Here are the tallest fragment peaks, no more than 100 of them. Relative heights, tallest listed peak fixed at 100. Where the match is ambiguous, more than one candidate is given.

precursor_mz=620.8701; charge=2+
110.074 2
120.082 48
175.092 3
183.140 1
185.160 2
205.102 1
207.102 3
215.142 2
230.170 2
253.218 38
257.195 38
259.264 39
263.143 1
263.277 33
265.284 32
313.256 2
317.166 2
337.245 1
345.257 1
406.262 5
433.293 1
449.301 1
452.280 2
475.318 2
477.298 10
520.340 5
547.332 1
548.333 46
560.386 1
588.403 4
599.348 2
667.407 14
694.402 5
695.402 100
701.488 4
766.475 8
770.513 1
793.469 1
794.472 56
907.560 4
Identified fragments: y2 = 263.143 | b1 = 406.262 | b2 = 477.298 | b3 = 548.333 | b4 = 695.402 | b5 = 794.472 | b6 = 907.560 | a2 = 449.301 | a3 = 520.340 | a4 = 667.407 | a5 = 766.475 | imm F = 120.082
Best match: (+304.21)-TAAFVLAML (very strong, 99%)
Error: +2.8 ppm
Backbone bonds with an ion: 7 of 8
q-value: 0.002
Precursor neutral mass: 1239.726 Da
Termini: one end was not made by the enzyme

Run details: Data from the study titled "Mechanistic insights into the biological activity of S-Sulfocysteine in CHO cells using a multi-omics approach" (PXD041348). The sample was obtained from Cricetulus griseus. Sample details: run type: fraction series; strain: CHO-K1 GS; material: cells; extract: tryptic peptides, high pH reversed-phase fraction; fraction: fraction 4. The protease here was trypsin. The experiment used timsTOF Pro as its mass spectrometer.